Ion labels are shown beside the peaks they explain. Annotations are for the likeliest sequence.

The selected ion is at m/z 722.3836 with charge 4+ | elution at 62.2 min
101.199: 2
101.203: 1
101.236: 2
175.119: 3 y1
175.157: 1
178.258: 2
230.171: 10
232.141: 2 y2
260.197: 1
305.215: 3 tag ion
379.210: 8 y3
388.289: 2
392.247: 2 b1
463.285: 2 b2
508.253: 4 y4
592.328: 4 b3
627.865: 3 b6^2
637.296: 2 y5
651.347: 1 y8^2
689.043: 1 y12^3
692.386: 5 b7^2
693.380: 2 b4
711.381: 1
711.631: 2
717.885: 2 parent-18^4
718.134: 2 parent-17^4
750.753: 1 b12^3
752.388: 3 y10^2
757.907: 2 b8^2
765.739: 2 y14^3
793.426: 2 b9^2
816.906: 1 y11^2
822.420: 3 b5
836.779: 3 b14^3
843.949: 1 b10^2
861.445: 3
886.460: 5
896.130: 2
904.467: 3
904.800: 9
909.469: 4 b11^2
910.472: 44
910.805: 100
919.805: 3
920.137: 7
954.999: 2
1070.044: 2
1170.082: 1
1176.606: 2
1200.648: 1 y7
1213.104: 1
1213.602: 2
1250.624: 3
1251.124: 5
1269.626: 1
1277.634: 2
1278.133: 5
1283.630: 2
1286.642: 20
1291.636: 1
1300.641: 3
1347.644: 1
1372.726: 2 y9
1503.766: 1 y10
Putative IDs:
- [+304.2071]-SAETEK[+304.2071]EMATMK[+304.2071]EEFGR, probability 99%
Molecular formula: C105[13C]21H207N25[15N]6O40S2
Calculated mass: 2885.5085 Da
Source protein: Myosin-7 (Myh7, Q91Z83)
Position in protein: 842-858
Residues the ladder does not order: none

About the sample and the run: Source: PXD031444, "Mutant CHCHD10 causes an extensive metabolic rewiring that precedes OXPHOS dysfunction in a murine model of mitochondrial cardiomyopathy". The sample was prepared from Mus musculus. The sample: material: heart. Proteins were proteolysed with trypsin. Instrument used: Orbitrap Fusion Lumos. Fragmentation used: HCD.